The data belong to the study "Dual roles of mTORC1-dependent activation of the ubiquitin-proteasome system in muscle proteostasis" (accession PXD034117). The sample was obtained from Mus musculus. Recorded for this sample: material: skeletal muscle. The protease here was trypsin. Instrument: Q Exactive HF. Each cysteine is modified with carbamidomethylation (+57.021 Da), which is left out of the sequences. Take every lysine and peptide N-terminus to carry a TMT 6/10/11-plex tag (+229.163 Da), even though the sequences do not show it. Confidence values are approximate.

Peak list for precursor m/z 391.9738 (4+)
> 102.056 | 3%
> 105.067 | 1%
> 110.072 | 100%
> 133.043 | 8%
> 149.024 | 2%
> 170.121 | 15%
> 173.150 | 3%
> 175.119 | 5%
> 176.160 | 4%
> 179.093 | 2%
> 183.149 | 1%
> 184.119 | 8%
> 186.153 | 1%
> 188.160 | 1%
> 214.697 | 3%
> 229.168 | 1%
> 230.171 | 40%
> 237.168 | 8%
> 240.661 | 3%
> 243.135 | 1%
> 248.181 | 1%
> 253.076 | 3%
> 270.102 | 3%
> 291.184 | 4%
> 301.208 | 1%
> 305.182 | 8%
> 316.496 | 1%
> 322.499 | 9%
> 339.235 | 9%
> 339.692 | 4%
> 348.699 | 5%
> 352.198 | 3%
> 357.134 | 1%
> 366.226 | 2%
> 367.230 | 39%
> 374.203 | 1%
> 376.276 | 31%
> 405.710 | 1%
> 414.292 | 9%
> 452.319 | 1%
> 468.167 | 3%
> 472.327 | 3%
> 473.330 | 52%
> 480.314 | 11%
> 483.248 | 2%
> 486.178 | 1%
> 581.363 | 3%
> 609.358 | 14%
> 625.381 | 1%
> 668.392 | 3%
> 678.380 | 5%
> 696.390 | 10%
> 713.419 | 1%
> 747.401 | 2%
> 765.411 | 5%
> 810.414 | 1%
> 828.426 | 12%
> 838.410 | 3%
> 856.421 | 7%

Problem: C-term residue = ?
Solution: K, lysine.

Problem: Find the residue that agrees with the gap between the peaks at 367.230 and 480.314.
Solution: Peak-to-peak difference 113.084; matches leucine or isoleucine (L/I), residue mass 113.084.

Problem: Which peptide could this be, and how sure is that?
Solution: HLESCHVPK
Reliability: 99%

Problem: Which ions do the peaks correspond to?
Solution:
102.056	immonium E
110.072	immonium H
133.043	immonium C(cam)
184.119	b1^2+
230.171	cleaved tag
237.168	y2^2+
240.661	b2^2+
243.135	LE internal
305.182	b3^2+
339.235	a1
339.692	b4-H2O^2+
348.699	b4^2+
367.230	b1
376.276	y1
452.319	a2
473.330	y2
480.314	b2
581.363	a3
609.358	b3
668.392	a4
678.380	b4-H2O
696.390	b4
828.426	a5
838.410	b5-H2O
856.421	b5

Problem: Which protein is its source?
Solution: Oxidoreductase NAD-binding domain-containing protein 1 (Oxnad1, Q8VE38), residues 294 to 302.